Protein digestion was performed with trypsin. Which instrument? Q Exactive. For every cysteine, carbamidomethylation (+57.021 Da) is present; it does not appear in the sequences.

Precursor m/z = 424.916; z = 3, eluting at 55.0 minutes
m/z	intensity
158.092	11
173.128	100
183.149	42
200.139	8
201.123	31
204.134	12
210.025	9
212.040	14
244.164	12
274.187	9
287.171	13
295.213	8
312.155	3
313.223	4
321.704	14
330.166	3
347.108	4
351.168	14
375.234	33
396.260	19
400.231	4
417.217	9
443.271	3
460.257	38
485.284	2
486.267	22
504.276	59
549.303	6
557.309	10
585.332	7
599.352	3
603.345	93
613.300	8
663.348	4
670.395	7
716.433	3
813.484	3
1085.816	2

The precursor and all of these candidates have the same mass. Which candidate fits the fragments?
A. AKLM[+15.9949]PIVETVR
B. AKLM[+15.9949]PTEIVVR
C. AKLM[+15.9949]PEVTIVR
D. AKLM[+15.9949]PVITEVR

A fits best. The b and y ions that match come to 11 for A, 7 for B, 7 for C and 8 for D.

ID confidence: 99%
Peak labels: 173.128 -> internal TV-CO, 603.345 -> y5, 504.276 -> y4, 460.257 -> b4, 375.234 -> y3, 201.123 -> internal TV, 486.267 -> y4-H2O, 396.260 -> b4-CH4SO, 158.092 -> y1-NH3, 557.309 -> b5, 274.187 -> y2, 295.213 -> b3-H2O, 200.139 -> b2, 585.332 -> y5-H2O, 670.395 -> b6, 313.223 -> b3, 813.484 -> y7, 330.166 -> internal VET, 312.155 -> internal VET-H2O, 716.433 -> y6